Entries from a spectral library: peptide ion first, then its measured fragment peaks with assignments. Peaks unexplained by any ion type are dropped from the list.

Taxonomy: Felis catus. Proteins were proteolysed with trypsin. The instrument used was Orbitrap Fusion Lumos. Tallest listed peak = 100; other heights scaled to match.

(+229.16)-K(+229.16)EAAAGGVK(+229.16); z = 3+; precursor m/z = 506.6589
230.1696;62.3% = whole tag
294.2170;14.9% = b1++
358.7383;89.9% = b2++
376.2749;56.7% = y1
394.2567;82.1% = b3++
429.7753;100.0% = b4++
465.2935;71.3% = b5++
475.3429;12.0% = y2
493.8047;38.3% = b6++
500.6542;18.3% = precursor-H2O+++
522.3151;71.9% = b7++
532.3640;26.6% = y3
571.8490;41.3% = b8++
587.4265;6.3% = b1
589.3856;88.4% = y4
660.4224;69.8% = y5
716.4684;9.3% = b2
731.4587;47.3% = y6
787.5047;10.4% = b3
802.4962;36.4% = y7
830.5485;5.8% = a4
858.5418;12.8% = b4
929.5784;12.0% = b5
931.5380;24.1% = y8
986.5955;7.1% = b6
1043.6205;18.8% = b7
1114.6934;9.4% = a8
1142.6884;17.1% = b8
Confidence in the match: 0.99

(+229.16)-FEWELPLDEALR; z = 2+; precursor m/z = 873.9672
120.0803;34.5% = immonium F
159.0909;8.5% = immonium W
175.1184;30.8% = y1
230.1694;100.0% = whole tag
326.1712;10.1% = internal PLD
349.2430;12.1% = a1
359.2389;16.1% = y3
377.2379;20.2% = b1
488.2818;40.4% = y4
506.2796;29.0% = b2
664.3641;9.0% = a3
692.3608;8.3% = b3
793.4014;9.0% = a4
813.4432;17.0% = y7
821.4036;40.1% = b4
926.5228;13.1% = y8
927.5338;13.4% = y8 iso1
934.4841;17.9% = b5
1241.6472;11.4% = y10
Confidence in the match: 0.99

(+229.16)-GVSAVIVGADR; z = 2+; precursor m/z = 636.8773
112.0864;19.5% = immonium R-NH3
175.1179;97.6% = y1
230.1689;100.0% = whole tag
273.1179;19.8% = y2-NH3
287.1905;27.6% = b1
358.2639;21.5% = a2
386.2585;28.2% = b2
401.1758;21.0% = y4-NH3
473.2883;18.3% = b3
544.3266;60.3% = b4
627.8678;42.1% = precursor-H2O++
643.3932;91.4% = b5
756.4787;76.0% = b6
855.5423;27.2% = b7
887.4882;42.3% = y9
986.5571;20.6% = y10
1098.6272;34.0% = b10
Confidence in the match: 0.99

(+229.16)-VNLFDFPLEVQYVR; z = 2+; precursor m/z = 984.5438
120.0802;16.8% = immonium F
158.0914;11.7% = y1-NH3
175.1181;57.4% = y1
230.1691;100.0% = whole tag
301.2428;36.4% = a1
329.2374;45.6% = b1
340.1854;21.2% = internal PLE
443.2799;50.2% = b2
528.3692;23.3% = a3
556.3639;24.2% = b3
664.3757;28.6% = y5
703.4312;11.8% = b4
818.4573;86.2% = b5
965.5269;33.8% = b6
966.5272;38.5% = b6 iso1
1003.5551;36.3% = y8
1150.6201;61.0% = y9
1265.6497;12.1% = y10
1266.6492;18.3% = y10 iso1
Confidence in the match: 0.99

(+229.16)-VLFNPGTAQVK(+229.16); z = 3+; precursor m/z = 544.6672
120.0802;8.9% = immonium F
155.0809;11.8% = internal PG
173.0913;14.4% = internal TA
230.1694;26.0% = whole tag
238.1180;18.6% = internal PGT-H2O
256.1283;8.1% = internal PGT
329.2379;15.2% = b1
376.2746;99.8% = y1
442.3220;28.5% = b2
456.2784;12.2% = y7-H2O++
475.3429;60.0% = y2
586.3757;16.0% = y3-NH3
589.3899;37.4% = b3
603.4016;35.2% = y3
674.4375;27.6% = y4
703.4311;100.0% = b4
775.4844;8.0% = y5
857.5054;11.9% = b6
911.5536;5.6% = y7-H2O
940.5430;7.1% = b7-H2O
958.5548;5.7% = b7
Confidence in the match: 0.99